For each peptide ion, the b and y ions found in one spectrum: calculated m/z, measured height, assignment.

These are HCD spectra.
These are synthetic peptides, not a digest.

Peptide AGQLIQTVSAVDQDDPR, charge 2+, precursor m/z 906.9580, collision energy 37
129.066 / 4% [b2]
175.119 / 8% [y1]
257.124 / 28% [b3]
272.172 / 100% [y2]
370.208 / 11% [b4]
387.199 / 1% [y3]
483.293 / 2% [b5]
630.284 / 5% [y5]
745.311 / 2% [y6]
844.380 / 1% [y7]
915.417 / 2% [y8]
1002.449 / 6% [y9]
1101.517 / 3% [y10]
1202.565 / 4% [y11]
1330.623 / 3% [y12]
1443.707 / 2% [y13]

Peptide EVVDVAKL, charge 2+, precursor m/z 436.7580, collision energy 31
132.102 / 9% [y1]
229.118 / 32% [b2]
260.197 / 82% [y2]
322.703 / 8% [y6^2]
331.234 / 70% [y3]
430.302 / 41% [y4]
443.214 / 3% [b4]
545.329 / 100% [y5]
644.398 / 58% [y6]
743.466 / 3% [y7]

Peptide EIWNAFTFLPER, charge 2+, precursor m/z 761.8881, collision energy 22
175.119 / 4% [y1]
243.134 / 10% [b2]
304.162 / 2% [y2]
401.214 / 100% [y3]
429.213 / 9% [b3]
514.298 / 38% [y4]
543.256 / 8% [b4]
547.785 / 1% [y9^2]
614.293 / 31% [b5]
640.825 / 52% [y10^2]
661.367 / 30% [y5]
761.362 / 19% [b6]
762.414 / 82% [y6]
862.409 / 6% [b7]
909.483 / 81% [y7]
980.520 / 32% [y8]
1009.478 / 8% [b8]
1094.563 / 33% [y9]
1122.562 / 20% [b9]
1280.642 / 22% [y10]

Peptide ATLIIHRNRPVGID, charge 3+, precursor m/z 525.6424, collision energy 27
134.045 / 12% [y1]
173.092 / 13% [b2]
247.129 / 2% [y2]
286.176 / 2% [b3]
399.260 / 2% [b4]
463.762 / 3% [y8^2]
500.271 / 1% [y5]
532.291 / 10% [y9^2]
588.833 / 38% [y10^2]
636.388 / 2% [b11^2]
645.375 / 62% [y11^2]
664.899 / 12% [b12^2]
701.917 / 100% [y12^2]
721.441 / 11% [b13^2]
752.441 / 23% [y13^2]

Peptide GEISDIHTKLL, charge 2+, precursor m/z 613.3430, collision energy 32
132.102 / 16% [y1]
187.071 / 93% [b2]
245.186 / 32% [y2]
300.155 / 28% [b3]
306.197 / 3% [y5^2]
362.739 / 5% [y6^2]
373.281 / 20% [y3]
387.187 / 11% [b4]
420.253 / 5% [y7^2]
463.769 / 30% [y8^2]
474.329 / 22% [y4]
491.254 / 8% [b9^2]
502.214 / 11% [b5]
520.311 / 39% [y9^2]
547.796 / 19% [b10^2]
584.832 / 3% [y10^2]
611.388 / 44% [y5]
615.298 / 7% [b6]
724.472 / 27% [y6]
752.357 / 18% [b7]
839.499 / 23% [y7]
853.405 / 16% [b8]
926.531 / 100% [y8]
981.500 / 32% [b9]
1039.615 / 32% [y9]
1094.584 / 7% [b10]

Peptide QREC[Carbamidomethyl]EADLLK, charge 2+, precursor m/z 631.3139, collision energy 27
147.113 / 68% [y1]
260.197 / 32% [y2]
285.167 / 4% [b2]
373.281 / 39% [y3]
445.177 / 32% [b7^2]
488.308 / 4% [y4]
501.719 / 21% [b8^2]
558.261 / 7% [b9^2]
559.345 / 11% [y5]
703.283 / 11% [b5]
774.320 / 7% [b6]
889.347 / 100% [b7]
977.461 / 4% [y8]
1002.431 / 79% [b8]
1115.515 / 68% [b9]

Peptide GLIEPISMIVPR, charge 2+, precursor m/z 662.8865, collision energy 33
171.113 / 9% [b2]
175.119 / 4% [y1]
272.172 / 14% [y2]
284.197 / 22% [b3]
371.240 / 8% [y3]
413.239 / 6% [b4]
456.770 / 18% [y8^2]
484.324 / 8% [y4]
615.365 / 6% [y5]
702.397 / 26% [y6]
815.481 / 7% [y7]
912.534 / 100% [y8]
1041.576 / 23% [y9]
1154.660 / 4% [y10]

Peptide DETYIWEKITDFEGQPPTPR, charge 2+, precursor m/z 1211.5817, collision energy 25
567.325 / 100% [y5]
622.272 / 17% [b5]
900.949 / 17% [y15^2]
1028.516 / 33% [y9]
1178.573 / 33% [b9]
1244.591 / 33% [y11]
1357.675 / 33% [y12]
1394.647 / 33% [b11]
1485.770 / 17% [y13]
1855.839 / 33% [b15]

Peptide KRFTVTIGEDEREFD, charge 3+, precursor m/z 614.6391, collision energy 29
134.045 / 17% [y1]
281.113 / 6% [y2]
316.698 / 4% [b5^2]
367.221 / 13% [b6^2]
423.763 / 13% [b7^2]
452.274 / 4% [b8^2]
498.699 / 3% [y8^2]
516.795 / 3% [b9^2]
555.241 / 5% [y9^2]
566.257 / 6% [y4]
574.309 / 6% [b10^2]
632.388 / 16% [b5]
695.299 / 20% [y5]
733.436 / 34% [b6]
781.402 / 17% [b13^2]
810.326 / 35% [y6]
846.520 / 7% [b7]
854.936 / 10% [b14^2]
857.408 / 4% [y14^2]
903.541 / 5% [b8]
939.369 / 17% [y7]
996.391 / 100% [y8]
1109.475 / 12% [y9]
1210.522 / 3% [y10]

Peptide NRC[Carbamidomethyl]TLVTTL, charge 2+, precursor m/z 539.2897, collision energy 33
132.102 / 18% [y1]
233.150 / 57% [y2]
266.618 / 5% [b4^2]
271.151 / 4% [b2]
323.160 / 6% [b5^2]
334.197 / 9% [y3]
372.695 / 3% [b6^2]
423.219 / 7% [b7^2]
431.182 / 2% [b3]
532.230 / 24% [b4]
645.314 / 83% [b5]
744.382 / 100% [b6]
845.430 / 39% [b7]
946.477 / 11% [b8]

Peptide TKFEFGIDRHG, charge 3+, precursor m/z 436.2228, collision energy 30
185.103 / 8% [y3^2]
213.098 / 14% [y2]
230.150 / 28% [b2]
242.617 / 4% [y4^2]
299.159 / 14% [y5^2]
327.670 / 24% [y6^2]
369.199 / 29% [y3]
377.218 / 10% [b3]
401.204 / 76% [y7^2]
465.725 / 25% [y8^2]
484.226 / 93% [y4]
506.261 / 11% [b4]
539.259 / 100% [y9^2]
547.785 / 2% [b9^2]
597.310 / 30% [y5]
603.307 / 18% [y10^2]
654.332 / 96% [y6]
710.351 / 9% [b6]
801.400 / 91% [y7]
930.443 / 16% [y8]
1077.511 / 4% [y9]